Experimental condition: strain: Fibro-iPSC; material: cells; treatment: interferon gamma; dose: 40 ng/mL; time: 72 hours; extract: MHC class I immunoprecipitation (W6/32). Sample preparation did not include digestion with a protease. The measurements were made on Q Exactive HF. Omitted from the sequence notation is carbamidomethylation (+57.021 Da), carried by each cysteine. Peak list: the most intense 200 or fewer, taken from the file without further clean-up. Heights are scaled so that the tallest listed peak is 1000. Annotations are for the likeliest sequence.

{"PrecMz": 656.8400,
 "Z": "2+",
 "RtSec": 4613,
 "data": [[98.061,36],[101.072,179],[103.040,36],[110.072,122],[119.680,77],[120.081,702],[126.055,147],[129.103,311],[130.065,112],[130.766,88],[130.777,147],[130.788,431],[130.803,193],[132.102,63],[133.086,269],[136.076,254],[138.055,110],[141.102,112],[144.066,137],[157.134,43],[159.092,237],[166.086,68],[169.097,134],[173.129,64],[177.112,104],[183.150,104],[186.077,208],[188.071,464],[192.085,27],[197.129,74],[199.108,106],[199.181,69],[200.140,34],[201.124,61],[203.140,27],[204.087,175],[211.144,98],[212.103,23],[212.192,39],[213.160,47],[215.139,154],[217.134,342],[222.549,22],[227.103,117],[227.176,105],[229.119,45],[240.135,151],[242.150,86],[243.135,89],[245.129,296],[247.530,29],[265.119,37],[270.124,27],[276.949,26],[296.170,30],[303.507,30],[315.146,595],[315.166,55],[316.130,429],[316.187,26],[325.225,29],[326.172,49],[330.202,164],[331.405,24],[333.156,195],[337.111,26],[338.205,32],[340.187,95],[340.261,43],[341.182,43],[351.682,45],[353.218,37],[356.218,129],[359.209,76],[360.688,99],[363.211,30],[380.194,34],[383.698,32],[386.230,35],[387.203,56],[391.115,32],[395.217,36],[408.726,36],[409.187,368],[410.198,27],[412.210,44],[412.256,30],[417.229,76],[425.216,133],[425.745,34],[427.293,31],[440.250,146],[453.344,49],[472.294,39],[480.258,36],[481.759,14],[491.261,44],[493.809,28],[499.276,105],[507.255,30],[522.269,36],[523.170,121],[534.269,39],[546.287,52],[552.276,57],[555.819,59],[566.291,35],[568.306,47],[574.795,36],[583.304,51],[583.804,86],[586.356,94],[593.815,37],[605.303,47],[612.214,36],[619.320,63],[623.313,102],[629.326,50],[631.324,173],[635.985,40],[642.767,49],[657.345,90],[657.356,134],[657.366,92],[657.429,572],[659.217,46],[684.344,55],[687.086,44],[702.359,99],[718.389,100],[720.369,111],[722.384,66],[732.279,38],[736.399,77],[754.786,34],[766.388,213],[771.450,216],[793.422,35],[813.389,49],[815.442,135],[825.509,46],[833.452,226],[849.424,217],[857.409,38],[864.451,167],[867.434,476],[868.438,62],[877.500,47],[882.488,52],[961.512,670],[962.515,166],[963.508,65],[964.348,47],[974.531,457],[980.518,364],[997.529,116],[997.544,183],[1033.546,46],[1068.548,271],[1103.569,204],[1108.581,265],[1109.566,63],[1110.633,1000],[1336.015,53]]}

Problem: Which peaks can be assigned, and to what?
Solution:
- 333.156: y2
- 684.344: y5
- 813.389: y6
- 1068.548: y9
- 583.304: y10++
- 245.129: b2
- 387.203: b4
- 629.326: b6
- 766.388: b7
- 383.698: b7++
- 867.434: b8
- 980.518: b9
- 1108.581: b10
- 315.146: y2-H2O
- 316.130: y2-NH3
- 574.795: y10-NH3++
- 849.424: b8-H2O
- 425.216: b8-H2O++
- 481.759: b9-H2O++
- 217.134: a2
- 359.209: a4
- 240.135: internal-PAA
- 353.218: internal-PAAI
- 380.194: internal-IEH
- 480.258: internal-HTIQ
- 619.320: internal-PAAIEH
- 101.072: immonium Q
- 110.072: immonium H
- 120.081: immonium F
- 159.092: immonium W
- 868.438: b8 iso1

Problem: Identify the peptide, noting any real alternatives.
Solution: FPAAIEHTIQW [confident]